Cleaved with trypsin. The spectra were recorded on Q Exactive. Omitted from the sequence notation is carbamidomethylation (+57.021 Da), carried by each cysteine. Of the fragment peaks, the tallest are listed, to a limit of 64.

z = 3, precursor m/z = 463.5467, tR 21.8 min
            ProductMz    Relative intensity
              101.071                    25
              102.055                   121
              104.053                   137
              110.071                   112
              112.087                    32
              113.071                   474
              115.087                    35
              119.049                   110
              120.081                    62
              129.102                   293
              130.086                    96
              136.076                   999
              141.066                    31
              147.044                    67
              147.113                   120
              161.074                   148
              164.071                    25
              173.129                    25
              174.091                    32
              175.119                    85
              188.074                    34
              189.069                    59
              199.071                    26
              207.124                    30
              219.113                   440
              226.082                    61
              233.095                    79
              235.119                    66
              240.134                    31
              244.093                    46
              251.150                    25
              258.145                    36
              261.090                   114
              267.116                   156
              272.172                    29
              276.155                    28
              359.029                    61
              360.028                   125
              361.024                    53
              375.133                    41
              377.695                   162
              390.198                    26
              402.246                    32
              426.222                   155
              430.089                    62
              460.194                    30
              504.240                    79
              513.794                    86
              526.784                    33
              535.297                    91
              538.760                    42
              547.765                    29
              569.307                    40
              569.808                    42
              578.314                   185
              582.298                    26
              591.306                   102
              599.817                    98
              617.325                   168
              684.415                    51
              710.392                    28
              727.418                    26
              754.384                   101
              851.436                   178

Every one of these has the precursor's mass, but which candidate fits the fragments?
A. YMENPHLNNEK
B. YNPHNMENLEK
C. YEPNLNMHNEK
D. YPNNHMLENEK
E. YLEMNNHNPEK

Option A.

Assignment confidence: 99%
Marked peaks: 102.055 Imm-E | 104.053 Imm-M | 110.071 Imm-H | 129.102 y1-H2O | 130.086 y1-NH3 | 136.076 Imm-Y | 147.113 y1 | 207.124 int. PH-CO | 226.082 int. EN-H2O | 233.095 int. ME-CO | 235.119 int. PH | 244.093 int. EN | 251.150 int. HL | 258.145 y2-H2O | 261.090 int. ME | 267.116 a2 | 276.155 y2 | 375.133 int. MEN | 377.695 y6^2 | 390.198 y3 | 426.222 y7^2 | 504.240 y4 | 538.760 y9-H2O^2 | 547.765 y9^2 | 617.325 y5 | 754.384 y6 | 851.436 y7